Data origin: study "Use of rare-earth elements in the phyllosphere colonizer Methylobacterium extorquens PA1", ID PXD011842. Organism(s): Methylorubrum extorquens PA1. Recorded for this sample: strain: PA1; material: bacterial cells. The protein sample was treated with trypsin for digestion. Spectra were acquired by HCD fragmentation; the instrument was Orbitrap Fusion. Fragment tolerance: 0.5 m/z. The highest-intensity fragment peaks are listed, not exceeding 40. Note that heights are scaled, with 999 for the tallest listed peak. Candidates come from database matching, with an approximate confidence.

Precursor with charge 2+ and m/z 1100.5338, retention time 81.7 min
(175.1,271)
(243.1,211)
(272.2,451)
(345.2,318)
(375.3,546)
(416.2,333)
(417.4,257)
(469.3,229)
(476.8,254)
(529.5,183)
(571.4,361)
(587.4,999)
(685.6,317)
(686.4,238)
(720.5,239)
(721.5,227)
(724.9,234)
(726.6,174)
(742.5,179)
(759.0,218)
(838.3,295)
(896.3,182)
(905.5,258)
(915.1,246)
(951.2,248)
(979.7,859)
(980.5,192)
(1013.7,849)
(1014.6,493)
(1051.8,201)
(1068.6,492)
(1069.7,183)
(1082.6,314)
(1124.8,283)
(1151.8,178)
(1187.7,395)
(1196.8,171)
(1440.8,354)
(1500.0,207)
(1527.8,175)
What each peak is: 175.1 -> y1, 345.2 -> y3, 571.4 -> y5, 685.6 -> y6, 905.5 -> y8, 1068.6 -> y9, 1196.8 -> y11, 1440.8 -> y13, 1527.8 -> y14, 951.2 -> y19++, 742.5 -> b8-H2O, 272.2 -> a2, 1069.7 -> y9 isotope
Sequences that fit:
1) WIGTGGTSPFGAYGYNPEGIR (highly likely)
Precursor error: +6.6 ppm
Bonds covered: 10 of 20
Observed mass: 2199.053 Da
Order not fixed by the main ion series: W1-I2, G3-T7, P9-F10, G11-A12, G14-Y15, P17-E18, G19-I20